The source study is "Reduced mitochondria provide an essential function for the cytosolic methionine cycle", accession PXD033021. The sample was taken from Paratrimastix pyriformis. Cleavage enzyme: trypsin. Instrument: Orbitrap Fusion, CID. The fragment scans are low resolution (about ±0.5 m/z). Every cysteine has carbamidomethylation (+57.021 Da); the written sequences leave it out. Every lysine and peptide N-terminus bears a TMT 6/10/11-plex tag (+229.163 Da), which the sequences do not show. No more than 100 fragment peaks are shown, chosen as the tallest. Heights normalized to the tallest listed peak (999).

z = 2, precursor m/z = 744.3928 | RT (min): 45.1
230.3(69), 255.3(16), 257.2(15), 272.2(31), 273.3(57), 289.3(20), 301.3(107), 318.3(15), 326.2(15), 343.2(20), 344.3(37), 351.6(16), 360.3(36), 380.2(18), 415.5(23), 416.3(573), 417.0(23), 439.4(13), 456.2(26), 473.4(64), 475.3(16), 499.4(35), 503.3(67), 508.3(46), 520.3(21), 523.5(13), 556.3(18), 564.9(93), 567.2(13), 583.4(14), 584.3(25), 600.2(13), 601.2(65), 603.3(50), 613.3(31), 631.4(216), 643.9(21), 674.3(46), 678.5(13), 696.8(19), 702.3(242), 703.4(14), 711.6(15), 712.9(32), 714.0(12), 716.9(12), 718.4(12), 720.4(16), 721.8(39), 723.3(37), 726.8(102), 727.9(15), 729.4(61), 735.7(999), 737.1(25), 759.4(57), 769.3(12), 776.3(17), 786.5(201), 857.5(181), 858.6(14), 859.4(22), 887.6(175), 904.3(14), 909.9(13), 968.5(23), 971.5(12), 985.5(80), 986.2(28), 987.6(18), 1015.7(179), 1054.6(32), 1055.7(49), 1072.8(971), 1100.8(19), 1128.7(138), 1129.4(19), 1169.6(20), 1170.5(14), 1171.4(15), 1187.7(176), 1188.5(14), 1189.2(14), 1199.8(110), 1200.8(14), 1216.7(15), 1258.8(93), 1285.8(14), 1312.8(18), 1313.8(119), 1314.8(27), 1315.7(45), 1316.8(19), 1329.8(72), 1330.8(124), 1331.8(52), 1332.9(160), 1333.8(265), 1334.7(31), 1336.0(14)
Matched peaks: 735.7 is p-H2O++, 1072.8 is y10+, 416.3 is b2+, 702.3 is b5+, 631.4 is b4+, 786.5 is y7+, 857.5 is y8+, 1015.7 is b8+, 1187.7 is y11+, 887.6 is b7+, 1128.7 is b9+, 1313.8 is b11+, 1199.8 is b10+, 301.3 is b1+, 985.5 is y9+, 503.3 is b3+, 473.4 is y4+, 729.4 is y6+, 273.3 is a1+, 759.4 is b6+, 1055.7 is y10-NH3+, 360.3 is y3+, 1054.6 is y10-H2O+, 272.2 is y2-NH3+, 1314.8 is b11+ M+1, 968.5 is y9-NH3+, 1169.6 is y11-H2O+, 1170.5 is y11-H2O+ M+1, 703.4 is b5+ M+1, 858.6 is y8+ M+1, 1200.8 is b10+ M+1
Interpretation: ADSQAGQQLANR
Match confidence: 99%
PTMs: only the fixed ones
Calculated monoisotopic mass: 1486.7691 Da
Backbone bonds with an ion: 11 of 11
Protein: Hyaluronan/mRNA-binding protein domain-containing protein (PAPYR_10430, A0ABQ8U5Z8)
Precursor neutral mass: 1486.771 Da